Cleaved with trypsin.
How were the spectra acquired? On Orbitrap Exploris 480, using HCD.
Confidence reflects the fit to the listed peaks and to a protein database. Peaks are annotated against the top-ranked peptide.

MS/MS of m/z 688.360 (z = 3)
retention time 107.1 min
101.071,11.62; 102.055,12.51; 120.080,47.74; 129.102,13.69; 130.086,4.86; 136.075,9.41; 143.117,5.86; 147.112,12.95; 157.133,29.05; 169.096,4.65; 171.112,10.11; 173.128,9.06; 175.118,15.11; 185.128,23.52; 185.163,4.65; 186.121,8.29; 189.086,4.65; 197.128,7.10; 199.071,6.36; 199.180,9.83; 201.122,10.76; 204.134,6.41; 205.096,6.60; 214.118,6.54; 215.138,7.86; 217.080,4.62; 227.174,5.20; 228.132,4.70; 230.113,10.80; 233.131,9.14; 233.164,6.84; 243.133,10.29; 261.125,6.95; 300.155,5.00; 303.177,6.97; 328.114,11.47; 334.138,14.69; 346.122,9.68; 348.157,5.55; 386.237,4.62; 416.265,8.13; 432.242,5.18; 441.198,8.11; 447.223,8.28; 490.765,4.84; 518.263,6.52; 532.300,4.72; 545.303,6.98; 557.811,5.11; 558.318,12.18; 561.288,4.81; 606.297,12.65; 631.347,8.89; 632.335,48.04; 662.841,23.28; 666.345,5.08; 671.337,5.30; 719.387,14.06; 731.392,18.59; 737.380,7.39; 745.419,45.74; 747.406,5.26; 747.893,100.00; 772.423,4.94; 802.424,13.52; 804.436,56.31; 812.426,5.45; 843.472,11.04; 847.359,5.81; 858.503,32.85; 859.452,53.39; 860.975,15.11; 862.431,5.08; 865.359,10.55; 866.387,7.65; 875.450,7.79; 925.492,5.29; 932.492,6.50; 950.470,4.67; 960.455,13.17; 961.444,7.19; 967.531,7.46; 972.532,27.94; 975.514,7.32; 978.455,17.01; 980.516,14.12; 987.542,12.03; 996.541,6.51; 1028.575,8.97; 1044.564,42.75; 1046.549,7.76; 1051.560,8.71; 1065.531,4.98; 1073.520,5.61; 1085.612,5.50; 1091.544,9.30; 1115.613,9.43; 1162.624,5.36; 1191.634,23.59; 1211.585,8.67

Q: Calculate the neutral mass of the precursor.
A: 2062.058 Da, i.e. (m/z − 1.00728) × 3.

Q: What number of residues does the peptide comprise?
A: The peptide has 21 residues.

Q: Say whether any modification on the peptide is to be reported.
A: No.

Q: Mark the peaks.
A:
859.452 → y9
120.080 → imm. F
972.532 → y10
731.392 → y7
978.455 → b10
129.102 → y1-H2O
802.424 → y8
960.455 → b10-H2O
147.112 → y1
102.055 → imm. E
101.071 → imm. Q
230.113 → b2
865.359 → b9
1091.544 → b11
186.121 → y2-H2O
961.444 → b10-NH3
204.134 → y2
847.359 → b9-H2O
1073.520 → b11-H2O
1085.612 → y11
432.242 → y4
300.155 → int GLE
130.086 → y1-NH3
561.288 → y5
228.132 → int GGL

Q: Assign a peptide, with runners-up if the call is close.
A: TQSAFSEGGLIIGAGLEDLGK
Posterior probability: 99%
Likely also present: ALFGELLSEIQR (2+, m/z 688.38): y1 175.118, b2 185.128, y2 303.177, y4 545.303, b6 631.347, y5 632.335, y6 745.419, y7 858.503, y8 987.542, y9 1044.564, y10 1191.634